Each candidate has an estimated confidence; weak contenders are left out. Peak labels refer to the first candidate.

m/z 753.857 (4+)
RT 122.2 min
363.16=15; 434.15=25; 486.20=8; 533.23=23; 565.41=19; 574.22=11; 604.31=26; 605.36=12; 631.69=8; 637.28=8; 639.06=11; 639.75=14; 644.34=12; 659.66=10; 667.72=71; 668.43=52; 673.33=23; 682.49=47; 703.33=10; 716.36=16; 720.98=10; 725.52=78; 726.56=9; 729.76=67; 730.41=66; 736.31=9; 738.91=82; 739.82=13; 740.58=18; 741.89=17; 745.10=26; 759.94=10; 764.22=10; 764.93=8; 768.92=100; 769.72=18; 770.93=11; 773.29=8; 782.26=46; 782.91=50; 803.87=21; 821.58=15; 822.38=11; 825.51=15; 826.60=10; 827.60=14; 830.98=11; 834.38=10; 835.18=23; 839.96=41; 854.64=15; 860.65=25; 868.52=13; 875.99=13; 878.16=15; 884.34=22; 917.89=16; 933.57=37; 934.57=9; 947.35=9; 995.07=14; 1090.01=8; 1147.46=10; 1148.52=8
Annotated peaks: 363.16 (y3 +TSR), 434.15 (y4 +A), 533.23 (y5 +V), 604.31 (y6 +A), 703.33 (y7 +V), 834.38 (y8 +M), 667.72 (y13^2+), 725.52 (y14^2+ +N(deam)), 768.92 (y15^2+ +S), 825.51 (y16^2+ +L), 875.99 (y17^2+ +T), 933.57 (y18^2+ +D), 486.20 (b4), 644.34 (b6 +AS), 947.35 (b9 +STD), 1147.46 (b11 +SL), 682.49 (b13^2+ +DT), 738.91 (b14^2+ +L), 782.26 (b15^2+ +S), 839.96 (b16^2+ +N(deam)), 868.52 (b17^2+ +G), 1090.01 (b21^2+), 729.76 (b14-H2O^2+), 773.29 (b15-H2O^2+), 605.36 (y6 13C), 1148.52 (b11 13C)
Top candidate: (tmt)-GAGAASSTDSLDTLSN(deam)GPEGC(cam)MVAVATSR
Reliability: 0.95
Formula: C118[13C]4H203N34[15N]O49S2
Calculated monoisotopic mass: 3011.4015 Da
Matched intensity: 54%
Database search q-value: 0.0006
Species: Homo sapiens
Residues whose order the peaks leave open: G1-A4, A5-S6, S7-D9, S10-L11, P18-C21, T27-R29

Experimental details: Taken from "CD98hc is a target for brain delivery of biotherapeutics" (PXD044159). The sample under study is from Homo sapiens. Protease: trypsin. Instrument: Orbitrap Fusion; fragmentation: CID. Expect fragment mass errors of up to 0.5 m/z.